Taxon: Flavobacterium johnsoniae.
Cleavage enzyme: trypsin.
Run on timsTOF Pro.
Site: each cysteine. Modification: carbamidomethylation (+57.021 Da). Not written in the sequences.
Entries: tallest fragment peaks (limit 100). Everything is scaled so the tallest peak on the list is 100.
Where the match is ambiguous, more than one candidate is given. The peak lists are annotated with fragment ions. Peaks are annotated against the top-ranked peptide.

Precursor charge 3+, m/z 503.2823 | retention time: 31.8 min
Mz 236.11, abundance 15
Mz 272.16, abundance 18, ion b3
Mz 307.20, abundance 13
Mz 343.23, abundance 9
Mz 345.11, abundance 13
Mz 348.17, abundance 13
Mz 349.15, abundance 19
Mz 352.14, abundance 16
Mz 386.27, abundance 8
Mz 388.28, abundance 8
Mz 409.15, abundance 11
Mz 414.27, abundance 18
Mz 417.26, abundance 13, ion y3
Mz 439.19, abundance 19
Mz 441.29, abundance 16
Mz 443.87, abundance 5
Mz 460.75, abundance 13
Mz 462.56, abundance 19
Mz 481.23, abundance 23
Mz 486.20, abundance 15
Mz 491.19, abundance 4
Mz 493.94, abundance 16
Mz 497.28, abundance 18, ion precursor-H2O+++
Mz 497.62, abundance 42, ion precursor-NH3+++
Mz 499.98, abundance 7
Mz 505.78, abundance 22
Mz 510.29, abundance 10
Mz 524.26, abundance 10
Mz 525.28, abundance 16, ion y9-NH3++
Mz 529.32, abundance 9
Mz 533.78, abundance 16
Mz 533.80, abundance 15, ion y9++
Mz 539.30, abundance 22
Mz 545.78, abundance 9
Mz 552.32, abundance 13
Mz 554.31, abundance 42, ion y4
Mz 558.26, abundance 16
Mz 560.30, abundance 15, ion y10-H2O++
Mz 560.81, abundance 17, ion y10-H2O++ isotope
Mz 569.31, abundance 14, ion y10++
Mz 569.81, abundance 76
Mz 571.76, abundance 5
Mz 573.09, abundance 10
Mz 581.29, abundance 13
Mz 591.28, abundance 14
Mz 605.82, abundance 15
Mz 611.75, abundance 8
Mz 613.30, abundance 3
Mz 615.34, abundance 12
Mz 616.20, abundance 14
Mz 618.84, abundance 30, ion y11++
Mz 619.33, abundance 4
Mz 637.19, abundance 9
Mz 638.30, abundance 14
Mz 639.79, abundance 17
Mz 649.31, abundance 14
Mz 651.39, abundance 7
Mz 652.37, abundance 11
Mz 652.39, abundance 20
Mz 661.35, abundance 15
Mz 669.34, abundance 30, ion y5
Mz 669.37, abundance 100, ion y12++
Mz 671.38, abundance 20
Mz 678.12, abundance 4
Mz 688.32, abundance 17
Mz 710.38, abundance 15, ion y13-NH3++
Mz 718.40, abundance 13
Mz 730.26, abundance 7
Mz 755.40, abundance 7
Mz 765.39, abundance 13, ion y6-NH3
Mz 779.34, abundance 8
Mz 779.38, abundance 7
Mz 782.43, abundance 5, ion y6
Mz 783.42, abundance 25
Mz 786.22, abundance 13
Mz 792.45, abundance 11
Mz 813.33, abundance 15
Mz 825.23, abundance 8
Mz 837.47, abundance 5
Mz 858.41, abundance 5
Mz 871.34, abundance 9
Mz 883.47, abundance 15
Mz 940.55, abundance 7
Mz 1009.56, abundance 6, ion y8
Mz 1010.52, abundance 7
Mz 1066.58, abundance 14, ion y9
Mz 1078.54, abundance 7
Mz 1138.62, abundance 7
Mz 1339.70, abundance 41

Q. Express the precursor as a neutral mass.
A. 1506.825 Da, i.e. (m/z − 1.00728) × 3.

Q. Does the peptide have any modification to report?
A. No modifications to list.

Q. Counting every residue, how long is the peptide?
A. Its length is 14 residues.

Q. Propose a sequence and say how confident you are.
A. AVTVAGNLLDHNRK
Confidence: 99%